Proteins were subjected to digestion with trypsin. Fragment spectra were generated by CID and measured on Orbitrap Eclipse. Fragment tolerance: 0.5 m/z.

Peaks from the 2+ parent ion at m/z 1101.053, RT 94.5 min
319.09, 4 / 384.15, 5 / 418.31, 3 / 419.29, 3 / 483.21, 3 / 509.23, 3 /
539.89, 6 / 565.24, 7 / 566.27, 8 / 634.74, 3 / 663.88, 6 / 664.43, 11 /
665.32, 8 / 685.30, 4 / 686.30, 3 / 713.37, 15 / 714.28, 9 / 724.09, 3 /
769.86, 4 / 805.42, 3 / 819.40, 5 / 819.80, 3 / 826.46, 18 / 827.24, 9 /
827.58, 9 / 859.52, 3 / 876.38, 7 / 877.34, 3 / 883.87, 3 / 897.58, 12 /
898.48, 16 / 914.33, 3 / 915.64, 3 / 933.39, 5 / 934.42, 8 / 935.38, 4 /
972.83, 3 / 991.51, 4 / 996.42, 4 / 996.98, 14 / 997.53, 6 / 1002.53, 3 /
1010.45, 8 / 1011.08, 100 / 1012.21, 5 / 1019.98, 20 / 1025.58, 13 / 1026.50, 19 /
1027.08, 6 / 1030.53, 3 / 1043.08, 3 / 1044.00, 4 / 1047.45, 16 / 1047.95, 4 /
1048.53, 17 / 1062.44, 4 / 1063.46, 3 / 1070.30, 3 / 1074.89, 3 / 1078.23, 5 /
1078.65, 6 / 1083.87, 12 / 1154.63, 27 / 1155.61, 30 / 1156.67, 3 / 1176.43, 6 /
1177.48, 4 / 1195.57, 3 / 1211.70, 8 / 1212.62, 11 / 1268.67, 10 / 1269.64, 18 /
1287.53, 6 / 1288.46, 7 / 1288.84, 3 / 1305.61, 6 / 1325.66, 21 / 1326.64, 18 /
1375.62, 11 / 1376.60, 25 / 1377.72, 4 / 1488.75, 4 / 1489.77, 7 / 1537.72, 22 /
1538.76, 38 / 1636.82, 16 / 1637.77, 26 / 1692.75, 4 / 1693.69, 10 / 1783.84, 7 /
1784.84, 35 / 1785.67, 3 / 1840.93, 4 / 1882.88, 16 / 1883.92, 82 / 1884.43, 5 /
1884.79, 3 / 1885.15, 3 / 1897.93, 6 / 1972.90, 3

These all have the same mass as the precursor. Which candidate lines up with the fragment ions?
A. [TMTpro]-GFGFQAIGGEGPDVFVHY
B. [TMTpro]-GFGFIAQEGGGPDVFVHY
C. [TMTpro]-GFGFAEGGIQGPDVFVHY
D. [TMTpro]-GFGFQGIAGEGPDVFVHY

B fits best.

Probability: 99%
Peaks accounted for: 319.09: y2+, 418.31: y3+, 565.24: y4+, 664.43: y5+, 876.38: y7+, 933.39: y8+, 1047.45: y10+, 1176.43: y11+, 1375.62: y13+, 1488.75: y14+, 1692.75: y16+, 509.23: b2+, 566.27: b3+, 713.37: b4+, 826.46: b5+, 897.58: b6+, 1025.58: b7+, 1154.63: b8+, 1211.70: b9+, 1268.67: b10+, 1325.66: b11+, 1537.72: b13+, 1636.82: b14+, 1783.84: b15+, 1882.88: b16+, 1287.53: y12-NH3+, 685.30: a4+, 997.53: a7+, 714.28: b4+ 13C, 877.34: y7+ 13C, 1177.48: y11+ 13C, 1326.64: b11+ 13C